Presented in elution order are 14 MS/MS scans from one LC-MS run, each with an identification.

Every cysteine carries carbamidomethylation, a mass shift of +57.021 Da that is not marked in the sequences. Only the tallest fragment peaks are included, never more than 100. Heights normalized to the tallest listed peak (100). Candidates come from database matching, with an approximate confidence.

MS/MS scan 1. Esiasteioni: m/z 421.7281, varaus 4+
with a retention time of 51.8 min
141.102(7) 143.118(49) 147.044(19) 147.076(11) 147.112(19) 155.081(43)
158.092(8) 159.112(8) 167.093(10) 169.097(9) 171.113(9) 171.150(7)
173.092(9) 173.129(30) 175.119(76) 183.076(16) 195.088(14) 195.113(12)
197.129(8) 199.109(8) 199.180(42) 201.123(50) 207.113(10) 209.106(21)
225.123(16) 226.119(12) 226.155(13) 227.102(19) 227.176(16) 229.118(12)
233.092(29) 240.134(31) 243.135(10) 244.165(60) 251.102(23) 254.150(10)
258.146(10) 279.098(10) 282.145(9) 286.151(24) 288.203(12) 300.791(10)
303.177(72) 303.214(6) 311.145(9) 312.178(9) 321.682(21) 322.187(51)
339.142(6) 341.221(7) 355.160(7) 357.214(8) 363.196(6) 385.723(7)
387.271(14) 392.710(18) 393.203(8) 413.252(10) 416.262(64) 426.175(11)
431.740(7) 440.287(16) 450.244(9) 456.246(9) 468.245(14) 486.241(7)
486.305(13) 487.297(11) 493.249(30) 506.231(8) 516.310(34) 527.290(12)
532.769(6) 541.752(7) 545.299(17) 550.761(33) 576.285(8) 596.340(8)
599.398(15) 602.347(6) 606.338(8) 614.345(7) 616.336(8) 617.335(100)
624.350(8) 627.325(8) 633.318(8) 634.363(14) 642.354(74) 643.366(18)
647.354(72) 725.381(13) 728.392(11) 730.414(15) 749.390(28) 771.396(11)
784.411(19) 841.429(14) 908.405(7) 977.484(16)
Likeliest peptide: EAVEKLDKEPEIQR
Reliability: 99%
Also possible: none close
Identified fragments: 175.119: y1; 642.354: y5; 303.177: y2; 416.262: y3; 286.151: y2-NH3; 321.682: y5 2+; 545.299: y4; 183.076: b2-H2O; 468.245: int. PEIQ; 527.290: y4-H2O; 771.396: y6; 450.244: y7 2+; 282.145: b3-H2O; 173.092: a2; 393.203: b7 2+; 158.092: y1-NH3; 357.214: int. VEK; 624.350: y5-H2O
Likely co-fragmented peptide: YDGSGHMEVLR (3+, m/z 421.86): 279.098: b2; 288.203: y2; 387.271: y3; 516.310: y4; 647.354: y5; 784.411: y6; 841.429: y7

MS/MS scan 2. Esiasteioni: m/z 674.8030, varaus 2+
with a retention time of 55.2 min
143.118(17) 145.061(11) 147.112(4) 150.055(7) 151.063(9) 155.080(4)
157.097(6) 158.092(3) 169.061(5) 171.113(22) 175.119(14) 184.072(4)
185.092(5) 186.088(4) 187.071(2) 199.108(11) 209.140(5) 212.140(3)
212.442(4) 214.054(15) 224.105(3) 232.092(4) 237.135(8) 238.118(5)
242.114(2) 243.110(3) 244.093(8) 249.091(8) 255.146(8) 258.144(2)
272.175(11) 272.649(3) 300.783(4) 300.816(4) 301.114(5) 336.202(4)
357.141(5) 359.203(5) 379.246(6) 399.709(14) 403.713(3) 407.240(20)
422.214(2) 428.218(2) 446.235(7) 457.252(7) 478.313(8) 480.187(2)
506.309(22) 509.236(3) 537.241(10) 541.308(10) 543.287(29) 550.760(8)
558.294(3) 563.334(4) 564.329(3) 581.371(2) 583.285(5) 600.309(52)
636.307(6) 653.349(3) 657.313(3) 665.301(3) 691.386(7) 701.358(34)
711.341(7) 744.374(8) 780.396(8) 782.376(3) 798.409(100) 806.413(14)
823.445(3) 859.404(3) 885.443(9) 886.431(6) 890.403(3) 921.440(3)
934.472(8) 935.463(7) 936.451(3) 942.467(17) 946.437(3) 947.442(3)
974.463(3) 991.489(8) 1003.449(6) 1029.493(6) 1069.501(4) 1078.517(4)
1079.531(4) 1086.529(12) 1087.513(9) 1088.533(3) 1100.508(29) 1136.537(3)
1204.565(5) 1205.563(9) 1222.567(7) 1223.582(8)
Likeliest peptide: TM(ox)PGSDWTPNAR
Reliability: 90%
Also possible: none close
Identified fragments: 1100.508: y10; 175.119: y1; 550.760: y10 2+; 744.374: y6; 249.091: b2; 457.252: y4; 1003.449: y9; 185.092: b2-CH4SO; 158.092: y1-NH3; 558.294: y5; 947.442: y8 isotope; 946.437: y8; 859.404: y7
Likely co-fragmented peptide: GLVHVGQDQGSGSPTGPSSPR (3+, m/z 674.00): 171.113: b2; 359.203: y3; 407.240: b4; 446.235: y4; 506.309: b5; 543.287: y5; 600.309: y6; 691.386: b7; 701.358: y7; 798.409: y8; 806.413: b8; 885.443: y9; 934.472: b9; 942.467: y10; 991.489: b10; 1029.493: y11

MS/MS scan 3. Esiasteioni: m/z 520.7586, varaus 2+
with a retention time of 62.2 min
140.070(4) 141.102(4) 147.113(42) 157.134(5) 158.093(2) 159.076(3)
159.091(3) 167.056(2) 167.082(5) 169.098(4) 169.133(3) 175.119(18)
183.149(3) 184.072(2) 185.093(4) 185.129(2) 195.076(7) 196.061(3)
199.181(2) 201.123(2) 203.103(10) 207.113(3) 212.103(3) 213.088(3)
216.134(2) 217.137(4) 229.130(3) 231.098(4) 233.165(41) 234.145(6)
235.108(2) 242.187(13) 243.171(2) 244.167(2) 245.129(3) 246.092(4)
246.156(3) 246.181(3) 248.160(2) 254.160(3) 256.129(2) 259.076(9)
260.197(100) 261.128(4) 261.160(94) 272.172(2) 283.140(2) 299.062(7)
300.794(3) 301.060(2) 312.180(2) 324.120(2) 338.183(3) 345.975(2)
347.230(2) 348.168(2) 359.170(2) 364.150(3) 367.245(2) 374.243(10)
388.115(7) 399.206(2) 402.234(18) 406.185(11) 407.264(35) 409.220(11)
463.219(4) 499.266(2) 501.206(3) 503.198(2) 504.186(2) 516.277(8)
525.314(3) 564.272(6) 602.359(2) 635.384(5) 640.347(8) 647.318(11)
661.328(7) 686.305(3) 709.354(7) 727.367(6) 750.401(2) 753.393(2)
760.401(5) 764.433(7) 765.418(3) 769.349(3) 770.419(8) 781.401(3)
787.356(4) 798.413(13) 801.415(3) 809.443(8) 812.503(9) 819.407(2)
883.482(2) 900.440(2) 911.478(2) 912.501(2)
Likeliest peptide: EM(ox)ELIYAR
Reliability: 90%
Also possible: none close
Identified fragments: 175.119: y1; 409.220: y3; 259.076: b2-H2O; 388.115: b3-H2O; 764.433: y6; 635.384: y5; 229.130: y2-NH3; 246.156: y2; 501.206: b4-H2O; 213.088: b2-CH4SO; 158.093: y1-NH3
Likely co-fragmented peptide: RPISADSAIMNPASK (3+, m/z 519.94): 147.113: y1; 234.145: y2; 254.160: b2; 367.245: b3; 402.234: y4; 516.277: y5; 525.314: b5; 647.318: y6; 760.401: y7; 798.413: b8

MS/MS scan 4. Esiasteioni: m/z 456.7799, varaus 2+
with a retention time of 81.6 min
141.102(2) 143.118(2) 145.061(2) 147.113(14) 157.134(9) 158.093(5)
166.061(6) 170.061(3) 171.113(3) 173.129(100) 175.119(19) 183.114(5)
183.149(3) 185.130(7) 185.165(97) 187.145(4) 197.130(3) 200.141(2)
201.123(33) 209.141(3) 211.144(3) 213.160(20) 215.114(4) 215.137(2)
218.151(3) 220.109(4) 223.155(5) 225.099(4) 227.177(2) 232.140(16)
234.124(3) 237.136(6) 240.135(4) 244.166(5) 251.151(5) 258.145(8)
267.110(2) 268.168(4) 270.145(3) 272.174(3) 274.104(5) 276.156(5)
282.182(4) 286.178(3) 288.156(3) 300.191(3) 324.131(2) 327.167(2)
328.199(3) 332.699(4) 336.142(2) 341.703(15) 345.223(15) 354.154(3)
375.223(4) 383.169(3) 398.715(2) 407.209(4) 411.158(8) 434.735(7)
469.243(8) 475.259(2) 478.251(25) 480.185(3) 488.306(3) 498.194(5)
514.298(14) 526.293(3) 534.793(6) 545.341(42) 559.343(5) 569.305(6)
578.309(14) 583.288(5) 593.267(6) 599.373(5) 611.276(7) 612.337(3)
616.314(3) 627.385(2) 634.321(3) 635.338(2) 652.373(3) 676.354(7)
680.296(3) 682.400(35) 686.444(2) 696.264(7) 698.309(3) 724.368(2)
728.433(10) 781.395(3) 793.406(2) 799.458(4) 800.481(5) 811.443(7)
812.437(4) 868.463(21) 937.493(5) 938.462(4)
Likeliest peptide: LATLPLER
Reliability: 90%
Also possible: none close
Identified fragments: 175.119: y1; 514.298: y4; 728.433: y6; 157.134: a2; 185.130: b2; 158.093: y1-NH3; 799.458: y7; 268.168: b3-H2O; 286.178: b3; 627.385: y5
Likely co-fragmented peptide: VISLSGEHSIIGR (3+, m/z 456.59): 213.160: b2; 232.140: y2; 300.191: b3; 345.223: y3; 545.341: y5; 682.400: y6; 811.443: y7; 868.463: y8

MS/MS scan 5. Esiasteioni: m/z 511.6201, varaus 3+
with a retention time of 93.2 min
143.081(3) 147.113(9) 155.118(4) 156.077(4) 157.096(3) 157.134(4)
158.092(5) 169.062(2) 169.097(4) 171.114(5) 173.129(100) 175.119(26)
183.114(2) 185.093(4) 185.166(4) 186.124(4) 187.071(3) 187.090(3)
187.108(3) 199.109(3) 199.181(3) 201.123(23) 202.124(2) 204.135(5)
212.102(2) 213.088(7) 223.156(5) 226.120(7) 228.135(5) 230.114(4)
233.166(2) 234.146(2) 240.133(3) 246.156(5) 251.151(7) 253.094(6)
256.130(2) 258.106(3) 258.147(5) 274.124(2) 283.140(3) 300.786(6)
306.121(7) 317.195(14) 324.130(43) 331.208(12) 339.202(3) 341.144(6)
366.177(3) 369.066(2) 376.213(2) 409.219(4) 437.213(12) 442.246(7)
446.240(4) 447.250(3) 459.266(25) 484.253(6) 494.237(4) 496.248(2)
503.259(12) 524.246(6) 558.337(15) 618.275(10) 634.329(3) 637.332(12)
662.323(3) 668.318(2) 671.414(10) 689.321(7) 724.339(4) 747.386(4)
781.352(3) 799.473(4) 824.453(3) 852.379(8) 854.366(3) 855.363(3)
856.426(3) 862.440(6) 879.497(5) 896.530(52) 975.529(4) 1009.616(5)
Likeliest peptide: TVADHIPQLVQGVR
Reliability: 90%
Also possible: none close
Identified fragments: 173.129: a2; 896.530: y8; 324.130: int. ADH; 175.119: y1; 459.266: y4; 201.123: b2; 558.337: y5; 637.332: b6; 437.213: int. ADHI; 331.208: y3; 671.414: y6; 251.151: int. HI; 226.120: int. PQ; 442.246: y4-NH3; 524.246: b5; 862.440: b8; 253.094: int. DH; 223.156: int. HI-CO; 879.497: y8-NH3; 158.092: y1-NH3; 228.135: int. VQ; 1009.616: y9; 171.114: int. VA; 975.529: b9; 799.473: y7; 187.071: int. AD; 157.096: int. GV; 366.177: int. DHI; 339.202: int. IPQ; 496.248: a5; 202.124: b2 isotope; 183.114: b2-H2O

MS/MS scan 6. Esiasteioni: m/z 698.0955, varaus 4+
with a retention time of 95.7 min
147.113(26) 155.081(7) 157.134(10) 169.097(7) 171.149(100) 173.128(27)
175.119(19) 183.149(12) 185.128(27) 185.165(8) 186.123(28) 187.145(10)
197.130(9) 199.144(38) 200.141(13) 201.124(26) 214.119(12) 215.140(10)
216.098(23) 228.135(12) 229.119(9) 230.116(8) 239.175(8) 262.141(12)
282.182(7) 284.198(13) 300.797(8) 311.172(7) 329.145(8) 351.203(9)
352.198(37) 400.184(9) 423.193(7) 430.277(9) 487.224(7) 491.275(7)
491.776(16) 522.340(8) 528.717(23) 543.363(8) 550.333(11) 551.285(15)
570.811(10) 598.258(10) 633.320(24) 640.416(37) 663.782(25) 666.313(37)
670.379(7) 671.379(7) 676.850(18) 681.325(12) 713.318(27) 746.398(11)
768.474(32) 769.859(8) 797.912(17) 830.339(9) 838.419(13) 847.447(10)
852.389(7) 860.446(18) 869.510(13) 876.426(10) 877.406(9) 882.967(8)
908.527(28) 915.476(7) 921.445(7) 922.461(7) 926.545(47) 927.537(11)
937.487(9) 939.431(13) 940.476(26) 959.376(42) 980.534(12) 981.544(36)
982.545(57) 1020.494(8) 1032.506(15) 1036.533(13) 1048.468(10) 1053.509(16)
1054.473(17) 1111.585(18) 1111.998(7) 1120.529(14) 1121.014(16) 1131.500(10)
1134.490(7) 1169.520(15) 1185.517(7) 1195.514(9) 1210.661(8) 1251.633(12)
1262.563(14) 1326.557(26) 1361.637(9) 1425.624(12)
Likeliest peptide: VVTIHPGGFQTNIVGSQDSWDKM(ox)EK
Reliability: 99%
Also possible: none close
Identified fragments: 171.149: a2; 199.144: b2; 666.313: y5; 352.198: int. TIH; 713.318: y12 2+; 1326.557: y11; 147.113: y1; 663.782: y11 2+; 1053.509: b20-H2O 2+; 551.285: y4; 1262.563: y11-CH4SO; 1120.529: y20 2+; 939.431: y7; 1425.624: y12; 1251.633: b12; 550.333: b5; 877.406: y15 2+; 1361.637: y12-CH4SO; 769.859: y13 2+; 522.340: a5; 423.193: y3; 1111.998: y20-NH3 2+; 852.389: y6; 282.182: b3-H2O
Likely co-fragmented peptide: ISM(ox)SHEEEPLGTAGPLALAR (3+, m/z 699.02): 175.119: y1; 201.124: b2; 430.277: y4; 543.363: y5; 640.416: y6; 768.474: y8; 830.339: b7; 926.545: y10; 959.376: b8

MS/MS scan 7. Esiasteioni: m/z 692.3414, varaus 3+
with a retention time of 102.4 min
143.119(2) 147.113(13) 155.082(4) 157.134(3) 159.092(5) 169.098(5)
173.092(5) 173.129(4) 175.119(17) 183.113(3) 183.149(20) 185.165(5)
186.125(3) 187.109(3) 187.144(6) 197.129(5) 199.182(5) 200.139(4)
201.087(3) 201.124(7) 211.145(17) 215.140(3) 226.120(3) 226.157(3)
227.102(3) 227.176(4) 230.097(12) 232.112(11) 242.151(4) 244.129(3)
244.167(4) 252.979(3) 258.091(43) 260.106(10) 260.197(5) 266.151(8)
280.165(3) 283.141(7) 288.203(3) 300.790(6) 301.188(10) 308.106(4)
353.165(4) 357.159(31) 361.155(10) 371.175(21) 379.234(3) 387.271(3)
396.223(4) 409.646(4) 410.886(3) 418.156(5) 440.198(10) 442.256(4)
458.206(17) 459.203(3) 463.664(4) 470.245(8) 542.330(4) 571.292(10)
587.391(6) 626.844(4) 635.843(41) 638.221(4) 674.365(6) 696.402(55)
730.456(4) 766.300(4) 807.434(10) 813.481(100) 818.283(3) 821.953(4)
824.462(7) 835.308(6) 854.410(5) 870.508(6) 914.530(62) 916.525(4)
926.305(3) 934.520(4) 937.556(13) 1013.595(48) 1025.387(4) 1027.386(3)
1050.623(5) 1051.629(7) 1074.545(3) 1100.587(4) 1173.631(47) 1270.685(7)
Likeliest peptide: FCTDNQCVILQPQGLGPK
Reliability: 90%
Also possible: none close
Identified fragments: 696.402: y7; 147.113: y1; 937.556: y9; 807.434: y8-NH3; 301.188: y3; 824.462: y8; 1050.623: y10; 1025.387: b8; 308.106: b2; 244.167: y2; 638.221: b5; 226.157: y2-H2O; 926.305: b7

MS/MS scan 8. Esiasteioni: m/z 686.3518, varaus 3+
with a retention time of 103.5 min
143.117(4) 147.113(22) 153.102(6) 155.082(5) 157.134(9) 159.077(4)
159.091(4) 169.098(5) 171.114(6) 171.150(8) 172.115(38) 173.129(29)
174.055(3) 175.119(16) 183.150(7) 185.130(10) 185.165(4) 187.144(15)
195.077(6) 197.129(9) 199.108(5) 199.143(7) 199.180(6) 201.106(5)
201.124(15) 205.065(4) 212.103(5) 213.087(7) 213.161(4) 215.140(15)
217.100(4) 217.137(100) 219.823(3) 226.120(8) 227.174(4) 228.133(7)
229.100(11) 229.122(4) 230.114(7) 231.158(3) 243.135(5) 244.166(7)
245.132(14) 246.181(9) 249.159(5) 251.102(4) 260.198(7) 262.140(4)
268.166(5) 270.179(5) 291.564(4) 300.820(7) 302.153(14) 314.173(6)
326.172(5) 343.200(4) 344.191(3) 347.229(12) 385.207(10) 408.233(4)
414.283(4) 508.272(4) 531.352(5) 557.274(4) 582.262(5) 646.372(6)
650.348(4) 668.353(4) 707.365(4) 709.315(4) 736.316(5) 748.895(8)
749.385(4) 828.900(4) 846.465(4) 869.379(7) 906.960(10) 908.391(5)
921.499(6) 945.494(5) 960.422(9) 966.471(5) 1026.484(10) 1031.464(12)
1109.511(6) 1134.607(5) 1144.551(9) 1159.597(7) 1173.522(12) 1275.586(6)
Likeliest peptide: MIGVCPQHNVQFDALTVK
Reliability: 99%
Also possible: none close
Identified fragments: 217.137: a2; 147.113: y1; 245.132: b2; 302.153: b3; 347.229: y3; 906.960: y16 2+; 246.181: y2; 748.895: y13 2+; 646.372: y6; 921.499: y8; 1134.607: y10; 531.352: y5; 270.179: int. IGV; 828.900: y14 2+

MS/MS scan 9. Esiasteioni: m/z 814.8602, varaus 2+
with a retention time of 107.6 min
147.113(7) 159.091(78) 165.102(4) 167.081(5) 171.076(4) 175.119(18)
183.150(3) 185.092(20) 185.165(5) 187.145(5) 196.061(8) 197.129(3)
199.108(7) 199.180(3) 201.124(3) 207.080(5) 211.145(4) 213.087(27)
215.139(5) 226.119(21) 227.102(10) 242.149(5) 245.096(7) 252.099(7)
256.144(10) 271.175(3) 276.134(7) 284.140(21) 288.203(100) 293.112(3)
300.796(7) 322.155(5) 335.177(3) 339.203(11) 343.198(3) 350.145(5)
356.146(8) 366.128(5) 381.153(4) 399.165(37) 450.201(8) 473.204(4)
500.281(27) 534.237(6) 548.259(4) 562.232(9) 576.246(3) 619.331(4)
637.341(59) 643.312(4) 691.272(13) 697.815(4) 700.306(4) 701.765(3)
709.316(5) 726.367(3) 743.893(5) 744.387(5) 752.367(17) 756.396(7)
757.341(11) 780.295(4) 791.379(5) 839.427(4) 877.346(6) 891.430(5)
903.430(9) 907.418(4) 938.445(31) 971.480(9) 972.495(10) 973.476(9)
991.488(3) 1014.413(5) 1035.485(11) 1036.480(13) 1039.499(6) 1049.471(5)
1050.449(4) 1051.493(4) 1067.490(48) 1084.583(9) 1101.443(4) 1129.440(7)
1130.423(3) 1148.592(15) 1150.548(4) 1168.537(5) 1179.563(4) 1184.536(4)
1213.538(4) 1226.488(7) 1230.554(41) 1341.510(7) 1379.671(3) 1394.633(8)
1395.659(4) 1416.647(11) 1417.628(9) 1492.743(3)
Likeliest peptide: DPWYEWDHPDLR
Reliability: 99%
Also possible: none close
Identified fragments: 288.203: y2; 159.091: immonium W; 637.341: y5; 1067.490: y8; 1230.554: y9; 399.165: b3; 938.445: y7; 213.087: b2; 500.281: y4; 284.140: int. PW; 185.092: a2; 175.119: y1; 752.367: y6; 691.272: b5; 757.341: y11 2+; 256.144: int. PW-CO; 562.232: b4; 1226.488: b9; 1341.510: b10; 1129.440: b8; 877.346: b6; 534.237: a4; 350.145: int. DHP; 1049.471: y8-H2O; 1101.443: a8; 1213.538: y9-NH3; 381.153: b3-H2O; 619.331: y5-H2O; 700.306: y10-NH3 2+; 271.175: y2-NH3; 293.112: int. YE; 576.246: int. PWYE

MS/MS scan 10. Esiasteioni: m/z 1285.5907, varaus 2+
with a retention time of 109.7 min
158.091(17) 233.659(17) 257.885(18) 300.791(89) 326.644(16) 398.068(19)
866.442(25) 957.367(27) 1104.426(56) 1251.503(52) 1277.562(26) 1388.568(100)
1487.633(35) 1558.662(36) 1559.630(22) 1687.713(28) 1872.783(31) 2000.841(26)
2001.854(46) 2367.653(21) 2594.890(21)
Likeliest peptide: QLNTIQNAEAVHFFCNYEESR
Reliability: 90%
Also possible: none close
Identified fragments: 1388.568: y10; 1104.426: y8; 1251.503: y9; 2001.854: y16 isotope; 1558.662: y12; 1487.633: y11; 1872.783: y15; 1687.713: y13; 957.367: y7; 2000.841: y16; 158.091: y1-NH3

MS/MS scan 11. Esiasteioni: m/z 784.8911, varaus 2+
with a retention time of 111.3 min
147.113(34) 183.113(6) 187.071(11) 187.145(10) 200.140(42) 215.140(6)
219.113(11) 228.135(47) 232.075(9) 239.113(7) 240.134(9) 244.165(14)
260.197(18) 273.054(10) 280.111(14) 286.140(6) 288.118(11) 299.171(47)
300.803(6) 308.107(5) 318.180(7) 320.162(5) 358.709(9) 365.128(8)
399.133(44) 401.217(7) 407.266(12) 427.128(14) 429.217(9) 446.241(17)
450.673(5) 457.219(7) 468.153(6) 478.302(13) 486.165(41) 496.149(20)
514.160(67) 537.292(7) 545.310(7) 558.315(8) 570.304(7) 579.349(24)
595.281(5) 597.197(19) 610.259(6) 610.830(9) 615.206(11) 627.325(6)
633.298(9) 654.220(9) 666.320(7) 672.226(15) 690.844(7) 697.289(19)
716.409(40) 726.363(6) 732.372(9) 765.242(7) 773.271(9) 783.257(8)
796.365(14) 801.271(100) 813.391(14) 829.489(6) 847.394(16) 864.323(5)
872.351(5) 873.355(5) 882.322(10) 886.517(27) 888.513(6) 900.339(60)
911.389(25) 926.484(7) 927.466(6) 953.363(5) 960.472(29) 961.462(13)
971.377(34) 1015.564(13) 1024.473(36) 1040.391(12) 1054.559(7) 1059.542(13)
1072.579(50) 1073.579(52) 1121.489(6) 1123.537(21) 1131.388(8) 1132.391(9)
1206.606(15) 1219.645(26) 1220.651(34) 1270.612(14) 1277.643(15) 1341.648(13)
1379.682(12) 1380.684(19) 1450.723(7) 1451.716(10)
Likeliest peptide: NIAFVIDVSGSM(ox)SGR
Reliability: 99%
Also possible: none close
Identified fragments: 228.135: b2; 299.171: b3; 200.140: a2; 1024.473: y10; 960.472: y10-CH4SO; 911.389: y9; 1123.537: y11; 697.289: y7; 446.241: b4; 847.394: y9-CH4SO; 1277.643: y13-CH4SO; 1206.606: y12-CH4SO; 1270.612: y12; 796.365: y8; 1341.648: y13; 1059.542: y11-CH4SO; 429.217: b4-NH3; 633.298: y7-CH4SO; 545.310: b5; 610.259: y6

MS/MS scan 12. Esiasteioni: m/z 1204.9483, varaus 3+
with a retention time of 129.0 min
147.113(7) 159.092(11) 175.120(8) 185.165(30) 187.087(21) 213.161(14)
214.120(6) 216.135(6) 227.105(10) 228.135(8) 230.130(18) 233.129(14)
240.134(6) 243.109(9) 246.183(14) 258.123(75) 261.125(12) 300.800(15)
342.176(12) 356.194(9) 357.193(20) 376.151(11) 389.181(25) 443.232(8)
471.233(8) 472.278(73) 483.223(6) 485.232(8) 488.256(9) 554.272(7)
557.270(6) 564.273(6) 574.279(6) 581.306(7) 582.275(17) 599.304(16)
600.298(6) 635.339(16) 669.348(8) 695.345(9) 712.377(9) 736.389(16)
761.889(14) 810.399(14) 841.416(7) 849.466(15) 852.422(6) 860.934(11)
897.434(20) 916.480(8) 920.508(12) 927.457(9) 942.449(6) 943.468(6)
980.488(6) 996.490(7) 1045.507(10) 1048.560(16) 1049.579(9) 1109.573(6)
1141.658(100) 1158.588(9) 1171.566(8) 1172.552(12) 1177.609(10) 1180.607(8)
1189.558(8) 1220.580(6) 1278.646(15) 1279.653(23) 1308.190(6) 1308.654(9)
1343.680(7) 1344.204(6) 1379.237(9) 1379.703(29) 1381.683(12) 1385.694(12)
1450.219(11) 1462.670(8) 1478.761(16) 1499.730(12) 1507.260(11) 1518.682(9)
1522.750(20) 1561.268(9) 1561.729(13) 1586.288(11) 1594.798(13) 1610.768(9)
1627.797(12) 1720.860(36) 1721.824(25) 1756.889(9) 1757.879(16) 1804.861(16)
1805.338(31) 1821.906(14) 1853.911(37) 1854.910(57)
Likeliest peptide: GTGNLGVQEAAGPGGALVELTPTPGGMALVSPYHTHR
Reliability: 90%
Also possible: none close
Identified fragments: 1720.860: y16; 1279.653: y25 2+; 1522.750: y14; 897.434: y7; 599.304: b7; 1804.861: y17-NH3; 810.399: y6; 1821.906: y17; 761.889: y14 2+; 860.934: y16 2+; 695.345: y5-H2O; 1379.237: y28 2+; 927.457: b10; 175.120: y1; 1180.607: y10; 443.232: b5; 581.306: b7-H2O; 996.490: y8; 1343.680: y27 2+; 483.223: b6-NH3; 1109.573: y9; 1308.190: y26 2+; 852.422: y16-NH3 2+; 980.488: b11-H2O
Likely co-fragmented peptide: AWVNQLETQTGEASKLPYDVTTEQALTYPEVK (3+, m/z 1203.94): 147.113: y1; 246.183: y2; 258.123: b2; 357.193: b3; 471.233: b4; 472.278: y4; 635.339: y5; 712.377: b6; 736.389: y6; 841.416: b7; 849.466: y7; 920.508: y8; 1177.609: y10; 1379.703: y12; 1756.889: b16; 1853.911: y16

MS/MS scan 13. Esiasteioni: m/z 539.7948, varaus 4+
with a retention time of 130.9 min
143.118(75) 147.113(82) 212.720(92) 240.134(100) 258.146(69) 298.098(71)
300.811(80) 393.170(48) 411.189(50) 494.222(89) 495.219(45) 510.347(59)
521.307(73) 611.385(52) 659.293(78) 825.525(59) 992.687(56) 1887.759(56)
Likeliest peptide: HCLTFASGLAATTTITHLLK
Reliability: 90%
Also possible: none close
Identified fragments: 240.134: int. SGL-H2O; 494.222: b4-H2O; 147.113: y1; 659.293: b5; 298.098: b2; 258.146: int. SGL; 510.347: y4; 825.525: y7; 611.385: y5; 411.189: b3; 393.170: b3-H2O

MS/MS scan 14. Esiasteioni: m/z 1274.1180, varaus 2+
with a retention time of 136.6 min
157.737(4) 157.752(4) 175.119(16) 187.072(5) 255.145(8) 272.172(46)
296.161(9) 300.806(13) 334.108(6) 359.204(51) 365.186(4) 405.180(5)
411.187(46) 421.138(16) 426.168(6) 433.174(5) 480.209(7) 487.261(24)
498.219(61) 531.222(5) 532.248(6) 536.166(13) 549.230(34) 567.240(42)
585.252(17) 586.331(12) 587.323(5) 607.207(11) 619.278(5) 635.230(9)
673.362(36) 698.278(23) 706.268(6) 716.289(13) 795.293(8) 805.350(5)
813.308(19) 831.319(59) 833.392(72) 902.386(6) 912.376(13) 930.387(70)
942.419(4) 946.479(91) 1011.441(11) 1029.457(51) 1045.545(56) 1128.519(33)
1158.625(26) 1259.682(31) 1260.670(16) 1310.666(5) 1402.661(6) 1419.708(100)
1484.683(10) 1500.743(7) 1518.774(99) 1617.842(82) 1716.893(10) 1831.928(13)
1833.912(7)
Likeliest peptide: (pyro)-QLADSSMDVVVCTLVLCSVQSPR
Reliability: 99%
Also possible: none close
Identified fragments: 1419.708: y12; 1518.774: y13; 946.479: y8; 1617.842: y14; 833.392: y7; 930.387: b9; 498.219: b5; 831.319: b8; 1045.545: y9; 359.204: y3; 1029.457: b10; 411.187: b4; 272.172: y2; 567.240: b6-H2O; 673.362: y6; 1128.519: b11; 1259.682: y11; 1158.625: y10; 487.261: y4; 698.278: b7-H2O; 813.308: b8-H2O; 585.252: b6; 421.138: int. DSSM; 175.119: y1; 1831.928: y16; 716.289: b7; 912.376: b9-H2O; 586.331: y5; 1011.441: b10-H2O; 1484.683: b14-H2O; 296.161: b3; 255.145: y2-NH3; 480.209: b5-H2O; 902.386: a9; 334.108: int. SMD; 433.174: int. SMDV; 187.072: int. AD

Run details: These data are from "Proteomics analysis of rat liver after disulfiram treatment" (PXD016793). The specimen is from Rattus norvegicus. Sample details: strain: Sprague-Dawley; material: liver; treatment: none (standard diet alone); dose: 0 mg/kg body weight; medium: standard diet; time: 12 weeks. Proteolytic enzyme: trypsin. Setup: Q Exactive, HCD.